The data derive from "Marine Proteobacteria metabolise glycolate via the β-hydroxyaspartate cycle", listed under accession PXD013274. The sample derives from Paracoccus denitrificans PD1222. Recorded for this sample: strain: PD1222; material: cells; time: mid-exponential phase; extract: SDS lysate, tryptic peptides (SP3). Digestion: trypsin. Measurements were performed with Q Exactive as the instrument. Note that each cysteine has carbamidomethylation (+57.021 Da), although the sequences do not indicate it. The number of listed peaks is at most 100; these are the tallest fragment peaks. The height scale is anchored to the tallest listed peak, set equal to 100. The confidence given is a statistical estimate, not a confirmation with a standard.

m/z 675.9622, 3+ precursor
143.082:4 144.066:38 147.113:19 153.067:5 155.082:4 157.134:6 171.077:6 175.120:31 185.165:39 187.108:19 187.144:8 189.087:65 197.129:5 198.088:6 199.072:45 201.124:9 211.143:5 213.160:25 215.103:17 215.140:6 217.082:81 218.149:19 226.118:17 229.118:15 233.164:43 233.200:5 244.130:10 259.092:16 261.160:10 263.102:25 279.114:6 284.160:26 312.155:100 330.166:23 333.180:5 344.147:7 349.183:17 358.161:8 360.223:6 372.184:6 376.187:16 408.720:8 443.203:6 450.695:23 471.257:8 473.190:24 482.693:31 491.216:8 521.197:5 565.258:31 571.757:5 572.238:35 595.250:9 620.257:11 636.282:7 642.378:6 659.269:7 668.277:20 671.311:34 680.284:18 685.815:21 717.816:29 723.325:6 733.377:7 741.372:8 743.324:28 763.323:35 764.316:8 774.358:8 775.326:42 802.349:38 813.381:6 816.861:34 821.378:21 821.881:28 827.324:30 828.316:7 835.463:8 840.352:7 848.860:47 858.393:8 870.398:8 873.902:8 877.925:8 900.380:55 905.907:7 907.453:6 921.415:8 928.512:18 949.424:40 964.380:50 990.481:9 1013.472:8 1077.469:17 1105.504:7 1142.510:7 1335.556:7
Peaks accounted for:
y1 +R 175.120
y3 +SS 349.183
y5 +SE 565.258
y6 +D 680.284
y7 +M[Oxidation] 827.324
y8 +H 964.380
y8 2+ 482.693
y9 +I 1077.469
y11 +EE 1335.556
y11 2+ 668.277
y12 2+ +V 717.816
y13 2+ +D 775.326
y14 2+ +F 848.860
b2 +DT 217.082
b3 +L 330.166
b8 949.424
y7-CH4SO 763.323
y8-CH4SO 900.380
y8-CH4SO 2+ 450.695
y9-CH4SO 1013.472
y10-CH4SO 1142.510
y10-NH3 2+ 595.250
y11-CH4SO 2+ 636.282
y11-H2O 2+ 659.269
y12-CH4SO 2+ 685.815
y13-CH4SO 2+ 743.324
y14-CH4SO 2+ 816.861
y14-NH3 2+ 840.352
b2-H2O 199.072
b3-H2O 312.155
a2 189.087
a8 921.415
internal DV-CO 187.108
internal TL-CO 187.144
internal TL-H2O 197.129
internal VE-CO 201.124
internal DV 215.103
internal TL 215.140
internal VE 229.118
internal LF-CO 233.164
internal EE 259.092
internal LF 261.160
internal FD 263.102
internal DVE 344.147
internal VEE 358.161
internal LFD 376.187
internal DVEE 473.190
internal FDVE 491.216
Best match: DTLFDVEEIHM[Oxidation]DSESSR, 0.99
Modified residues: oxidation on M11; Chemical formula: C83H128N22O35S; Theoretical neutral mass: 2024.8633 Da; Error: +0.7 ppm; Share of listed intensity explained: 67%; Bond coverage: 12 of 16; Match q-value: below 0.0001; Stretches of unproven order: D1-T2, S13-E14
Further peaks fit a co-eluting peptide: GRDNEVMFICATDEHGTPAELAAAK/4 at m/z 676.57, with y1 147.113, y2 218.149, y4 360.223, b4 443.203, b6 671.311, b7 802.349, y10 928.512